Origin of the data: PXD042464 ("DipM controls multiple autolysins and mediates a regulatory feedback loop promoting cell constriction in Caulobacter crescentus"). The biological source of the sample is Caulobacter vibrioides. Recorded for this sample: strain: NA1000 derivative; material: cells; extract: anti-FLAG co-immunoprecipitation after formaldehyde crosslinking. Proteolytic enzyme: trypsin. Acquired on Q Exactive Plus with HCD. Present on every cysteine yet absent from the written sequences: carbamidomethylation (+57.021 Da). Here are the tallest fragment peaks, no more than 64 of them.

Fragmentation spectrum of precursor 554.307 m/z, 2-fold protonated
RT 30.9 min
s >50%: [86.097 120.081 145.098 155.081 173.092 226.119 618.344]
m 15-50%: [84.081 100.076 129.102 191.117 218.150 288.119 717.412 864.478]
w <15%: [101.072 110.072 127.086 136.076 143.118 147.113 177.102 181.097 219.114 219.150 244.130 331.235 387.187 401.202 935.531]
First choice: ATAFVSEAIAK
Conf.: 99%
Chemical formula: C50H82N12O16
Bond coverage: 7 of 10
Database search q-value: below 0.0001
Residues whose order the peaks leave open: A1-T2, S6-A8
Peak identities: 147.113 y1, 218.150 y2, 331.235 y3, 618.344 y6, 717.412 y7, 864.478 y8, 935.531 y9, 173.092 b2, 244.130 b3, 129.102 y1-H2O, 155.081 b2-H2O, 226.119 b3-H2O, 145.098 a2, 191.117 internal-AF-CO, 219.114 internal-AF, 288.119 internal-SEA, 387.187 internal-VSEA, 401.202 internal-SEAI, 84.081 immonium K-NH3, 86.097 immonium L/I, 120.081 immonium F